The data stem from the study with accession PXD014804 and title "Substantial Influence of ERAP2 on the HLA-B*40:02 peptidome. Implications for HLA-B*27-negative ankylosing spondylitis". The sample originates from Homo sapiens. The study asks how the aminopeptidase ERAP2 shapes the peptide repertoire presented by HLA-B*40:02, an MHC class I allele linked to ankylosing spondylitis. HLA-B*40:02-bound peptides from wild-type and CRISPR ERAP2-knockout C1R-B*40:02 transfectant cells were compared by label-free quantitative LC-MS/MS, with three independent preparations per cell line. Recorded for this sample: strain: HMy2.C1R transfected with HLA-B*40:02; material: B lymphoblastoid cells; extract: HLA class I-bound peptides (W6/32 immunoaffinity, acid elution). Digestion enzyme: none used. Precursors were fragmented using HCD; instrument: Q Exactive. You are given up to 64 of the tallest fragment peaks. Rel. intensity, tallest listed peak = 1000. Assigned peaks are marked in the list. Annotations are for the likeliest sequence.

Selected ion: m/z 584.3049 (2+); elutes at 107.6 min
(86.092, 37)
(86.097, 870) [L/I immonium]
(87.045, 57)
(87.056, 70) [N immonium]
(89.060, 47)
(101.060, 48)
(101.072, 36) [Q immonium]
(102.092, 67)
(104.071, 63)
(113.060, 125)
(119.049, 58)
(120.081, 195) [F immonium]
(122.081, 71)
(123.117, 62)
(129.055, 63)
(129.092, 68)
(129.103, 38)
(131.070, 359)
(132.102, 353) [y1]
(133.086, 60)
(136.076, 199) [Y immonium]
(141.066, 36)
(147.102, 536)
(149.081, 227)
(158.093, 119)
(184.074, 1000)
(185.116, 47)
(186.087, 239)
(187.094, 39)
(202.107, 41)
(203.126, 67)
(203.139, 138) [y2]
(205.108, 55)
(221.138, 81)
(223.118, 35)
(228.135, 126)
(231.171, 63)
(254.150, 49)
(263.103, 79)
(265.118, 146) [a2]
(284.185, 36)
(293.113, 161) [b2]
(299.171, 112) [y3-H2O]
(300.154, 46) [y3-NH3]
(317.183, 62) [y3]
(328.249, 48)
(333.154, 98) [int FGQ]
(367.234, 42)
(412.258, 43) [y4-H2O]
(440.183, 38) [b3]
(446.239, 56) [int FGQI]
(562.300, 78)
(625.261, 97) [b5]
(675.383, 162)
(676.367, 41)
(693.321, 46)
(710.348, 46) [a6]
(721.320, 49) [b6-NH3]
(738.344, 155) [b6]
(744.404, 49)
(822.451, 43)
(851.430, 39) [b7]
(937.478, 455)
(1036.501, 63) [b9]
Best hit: YEFGQIINAL 0.99
PTMs: none
Formula: C55H82N12O16
Mass error: -1.6 ppm
Intensity explained: 38%
Cleavages seen: 7 of 9
Species: Homo sapiens
Observed mass: 1166.595 Da
Residues the ladder does not order: Y1-E2, G4-Q5